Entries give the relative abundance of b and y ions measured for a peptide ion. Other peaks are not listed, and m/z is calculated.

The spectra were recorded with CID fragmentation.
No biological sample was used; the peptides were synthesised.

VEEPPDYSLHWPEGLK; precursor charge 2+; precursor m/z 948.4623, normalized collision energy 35
543.314 9 y5
721.359 3 y12^2
729.393 7 y6
769.886 100 y13^2
830.357 2 b7
834.407 7 y14^2
866.452 5 y7
875.410 3 b15^2
898.928 2 y15^2
917.389 2 b8
979.536 2 y8
1030.473 2 b9
1066.568 5 y9
1167.532 5 b10
1229.631 7 y10
1353.611 9 b11
1441.711 4 y12
1538.764 4 y13
1579.706 2 b13

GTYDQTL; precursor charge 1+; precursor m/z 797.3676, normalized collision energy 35
322.140 1 b3
361.208 4 y3
437.167 10 b4
476.235 6 y4
565.225 59 b5
639.298 13 y5
666.273 100 b6
740.346 3 y6

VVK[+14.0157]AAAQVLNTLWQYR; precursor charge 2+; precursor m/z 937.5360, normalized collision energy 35
338.182 7 y2
341.255 7 b3
412.292 23 b4
447.792 3 b9^2
466.241 16 y3
483.329 21 b5
554.366 15 b6
555.338 5 b11^2
652.320 45 y4
682.425 29 b7
696.375 6 y11^2
704.919 2 b13^2
765.404 20 y5
768.948 1 b14^2
781.493 33 b8
838.468 100 y14^2
866.452 30 y6
888.002 14 y15^2
894.577 33 b9
980.495 56 y7
1008.620 20 b10
1093.579 77 y8
1109.668 7 b11
1192.647 59 y9
1222.752 22 b12
1320.706 57 y10
1391.743 58 y11
1408.831 12 b13
1462.780 62 y12
1533.817 53 y13
1536.890 12 b14
1675.928 3 y14
1699.953 8 b15

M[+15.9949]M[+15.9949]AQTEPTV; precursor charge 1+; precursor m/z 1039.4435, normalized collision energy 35
295.078 2 b2
316.187 2 y3
366.115 5 b3
445.229 1 y4
494.174 24 b4
595.221 10 b5
674.336 4 y6
724.264 100 b6
745.373 5 y7
821.317 2 b7
922.365 9 b8

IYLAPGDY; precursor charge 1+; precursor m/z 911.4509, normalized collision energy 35
297.108 2 y2
354.130 1 y3
390.239 3 b3
451.182 100 y4
461.276 5 b4
522.219 17 y5
615.350 1 b6
635.304 4 y6
730.377 8 b7

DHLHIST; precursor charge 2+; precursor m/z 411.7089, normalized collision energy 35
120.066 3 y1
207.098 20 y2
229.124 4 y4^2
252.122 4 b4^2
253.093 26 b2
285.666 3 y5^2
308.664 20 b5^2
320.182 7 y3
352.180 100 b6^2
354.195 20 y6^2
366.177 18 b3
457.241 3 y4
503.236 29 b4
570.325 17 y5
616.320 46 b5
703.352 8 b6

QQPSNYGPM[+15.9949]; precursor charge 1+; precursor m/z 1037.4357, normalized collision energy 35
320.127 4 y3
483.191 9 y4
555.252 2 b5
597.234 4 y5
684.266 3 y6
718.315 12 b6
775.337 6 b7
781.319 100 y7
872.390 4 b8
909.377 2 y8

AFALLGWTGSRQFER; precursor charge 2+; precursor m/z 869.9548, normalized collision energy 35
290.150 40 b3
304.162 2 y2
403.234 35 b4
440.225 6 y7^2
451.230 8 y3
516.318 12 b5
573.340 15 b6
579.289 23 y4
583.789 2 y9^2
612.299 29 y10^2
644.844 6 b12^2
668.841 15 y11^2
718.378 12 b13^2
725.383 15 y12^2
735.390 4 y5
759.419 17 b7
760.902 17 y13^2
782.899 4 b14^2
822.422 8 y6
834.436 6 y14^2
860.466 6 b8
879.443 4 y7
980.491 15 y8
1004.520 4 b10
1160.621 40 b11
1166.570 8 y9
1223.592 27 y10
1288.680 15 b12
1336.676 4 y11
1435.748 12 b13
1520.797 4 y13
1564.791 100 b14

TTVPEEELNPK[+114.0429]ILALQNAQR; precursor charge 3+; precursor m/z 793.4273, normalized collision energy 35
302.171 2 b3
303.178 2 y2
374.215 2 y3
488.258 9 y4
616.316 11 y5
683.402 14 y11^2
729.400 12 y6
740.423 7 y12^2
800.437 9 y7
825.441 2 b14^2
861.487 5 y14^2
881.983 4 b15^2
913.521 7 y8
926.008 7 y15^2
990.529 4 y16^2
1003.034 2 b17^2
1013.479 5 b9
1026.605 4 y9
1039.055 100 y17^2
1088.590 12 y18^2
1102.582 4 b19^2
1365.796 2 y11